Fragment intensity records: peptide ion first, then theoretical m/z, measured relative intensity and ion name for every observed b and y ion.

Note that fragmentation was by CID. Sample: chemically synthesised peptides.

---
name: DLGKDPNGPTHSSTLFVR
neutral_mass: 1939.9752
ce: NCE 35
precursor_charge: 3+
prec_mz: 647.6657
mass: [211.132, 229.118, 265.134, 274.187, 286.140, 318.197, 399.193, 405.229, 414.235, 421.256, 473.759, 498.243, 524.283, 529.262, 534.340, 566.773, 572.809, 601.320, 626.314, 635.388, 653.805, 658.341, 704.329, 706.868, 722.420, 740.357, 760.871, 764.381, 797.379, 809.452, 828.429, 834.405, 856.939, 883.939, 894.432, 913.481, 946.510, 995.479, 1047.558, 1132.538, 1144.611, 1201.632, 1315.675, 1407.650, 1412.728]
RelativeIntensity: [1, 3, 1, 1, 1, 1, 1, 1, 10, 4, 12, 1, 1, 39, 4, 6, 9, 23, 11, 10, 1, 6, 2, 100, 15, 4, 2, 50, 3, 27, 10, 5, 63, 5, 1, 1, 5, 3, 2, 1, 1, 2, 1, 1, 1]
label: ["y3(2+)", "b2", "b5(2+)", "y2", "b3", "y5(2+)", "b8(2+)", "y7(2+)", "b4", "y3", "y8(2+)", "b10(2+)", "y9(2+)", "b5", "y4", "b11(2+)", "y10(2+)", "y11(2+)", "b6", "y5", "b13(2+)", "y12(2+)", "b14(2+)", "y13(2+)", "y6", "b7", "b15(2+)", "y14(2+)", "b8", "y7", "y15(2+)", "b16(2+)", "y16(2+)", "b17(2+)", "b9", "y17(2+)", "y8", "b10", "y9", "b11", "y10", "y11", "y12", "b14", "y13"]

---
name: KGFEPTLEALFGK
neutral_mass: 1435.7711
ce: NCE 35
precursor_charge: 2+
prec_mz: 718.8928
mass: [204.134, 333.192, 351.203, 387.213, 389.229, 451.735, 462.235, 464.287, 487.253, 488.279, 535.324, 543.795, 559.287, 617.329, 626.335, 645.840, 654.845, 660.335, 664.366, 773.419, 777.451, 878.498, 902.462, 973.499, 975.551, 1086.583, 1104.594, 1233.651, 1251.662, 1290.673, 1308.683]
RelativeIntensity: [2, 3, 18, 1, 1, 1, 14, 6, 4, 4, 17, 1, 1, 1, 1, 1, 1, 2, 7, 6, 4, 5, 15, 15, 100, 35, 13, 26, 9, 10, 41]
label: ["y2", "b3", "y3", "b7(2+)", "y7(2+)", "b8(2+)", "b4", "y4", "b9(2+)", "y9(2+)", "y5", "b10(2+)", "b5", "b11(2+)", "y11(2+)", "b12(2+)", "y12(2+)", "b6", "y6", "b7", "y7", "y8", "b8", "b9", "y9", "b10", "y10", "b11", "y11", "b12", "y12"]

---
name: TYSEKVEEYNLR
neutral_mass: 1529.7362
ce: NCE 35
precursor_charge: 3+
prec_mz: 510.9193
mass: [175.119, 265.118, 283.158, 288.203, 305.148, 347.680, 352.150, 354.682, 402.246, 412.201, 419.203, 461.735, 481.193, 483.724, 525.783, 565.256, 565.309, 590.304, 609.288, 622.278, 678.820, 694.352, 708.356, 715.352, 823.394, 837.399, 922.463, 966.441, 1050.558, 1129.505, 1243.548]
RelativeIntensity: [3, 100, 5, 5, 1, 1, 4, 1, 16, 3, 5, 5, 2, 6, 11, 27, 27, 28, 2, 1, 1, 19, 5, 25, 9, 3, 6, 2, 1, 1, 1]
label: ["y1", "b2", "y4(2+)", "y2", "b5(2+)", "y5(2+)", "b3", "b6(2+)", "y3", "y6(2+)", "b7(2+)", "y7(2+)", "b4", "b8(2+)", "y8(2+)", "b9(2+)", "y4", "y9(2+)", "b5", "b10(2+)", "b11(2+)", "y5", "b6", "y11(2+)", "y6", "b7", "y7", "b8", "y8", "b9", "b10"]